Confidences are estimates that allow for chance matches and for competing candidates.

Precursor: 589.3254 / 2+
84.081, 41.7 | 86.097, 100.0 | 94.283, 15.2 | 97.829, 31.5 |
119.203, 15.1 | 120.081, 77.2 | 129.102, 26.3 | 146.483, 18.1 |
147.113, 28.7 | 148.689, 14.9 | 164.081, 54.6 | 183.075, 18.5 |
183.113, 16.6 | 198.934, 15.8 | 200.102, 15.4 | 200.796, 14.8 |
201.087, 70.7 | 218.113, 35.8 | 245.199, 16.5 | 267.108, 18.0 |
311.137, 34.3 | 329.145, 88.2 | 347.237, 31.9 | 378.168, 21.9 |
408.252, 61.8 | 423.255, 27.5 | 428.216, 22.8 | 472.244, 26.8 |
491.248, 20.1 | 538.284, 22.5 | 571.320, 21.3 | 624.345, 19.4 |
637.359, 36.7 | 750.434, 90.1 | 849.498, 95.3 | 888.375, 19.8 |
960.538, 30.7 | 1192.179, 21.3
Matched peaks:
147.113 y1 +K
423.255 y3 +YL
538.284 y4 +D
637.359 y5 +V
750.434 y6 +L
849.498 y7 +V
201.087 b2 +[+27.9949]-TA
329.145 b3 +Q
428.216 b4 +V
129.102 y1-H2O
960.538 y8-NH3
183.075 b2-H2O
311.137 b3-H2O
200.102 int(AQ)
378.168 int(VDY)
491.248 int(LVDY)
84.081 imm K-NH3
86.097 imm L/I
Assignment: [+27.9949]-TAQVLVDYLK (prob. 0.75); else T[+27.9949]AQVLVDYLK (prob. 0.15); else none of these (prob. 0.10)
Precursor neutral mass: 1176.636 Da

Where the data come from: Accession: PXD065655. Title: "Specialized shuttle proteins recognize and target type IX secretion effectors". Sample species: Flavobacterium johnsoniae. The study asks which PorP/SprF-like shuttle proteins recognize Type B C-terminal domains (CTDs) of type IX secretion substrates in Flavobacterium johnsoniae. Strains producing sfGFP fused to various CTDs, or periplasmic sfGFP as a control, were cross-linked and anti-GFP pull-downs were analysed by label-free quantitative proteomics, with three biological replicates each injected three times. Recorded for this sample: strain: CJ1827 (streptomycin-resistant derivative of ATCC 17061); material: cell lysate; medium: Casitone Yeast Extract (CYE); extract: anti-GFP co-immunoprecipitation after DSSO cross-linking. The protease used was trypsin. Measured on Q Exactive Plus. Fragment peaks have been charge-reduced to 1+ wherever their charge could be determined.